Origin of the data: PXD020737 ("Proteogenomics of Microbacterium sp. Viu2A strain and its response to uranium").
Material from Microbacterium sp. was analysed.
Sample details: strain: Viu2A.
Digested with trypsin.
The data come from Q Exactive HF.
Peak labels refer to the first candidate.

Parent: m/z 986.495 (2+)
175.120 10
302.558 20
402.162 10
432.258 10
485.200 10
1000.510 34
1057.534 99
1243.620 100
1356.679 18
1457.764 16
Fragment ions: 175.120 y(1); 432.258 y(4); 1000.510 y(10); 1057.534 y(11); 1243.620 y(12); 1457.764 y(14)
What it could be: {"ITGGDATLWGPAAEAEASVR": "probable, 90%"}
PTMs: none; Calculated monoisotopic mass: 1970.9698 Da; Explained intensity: 82%; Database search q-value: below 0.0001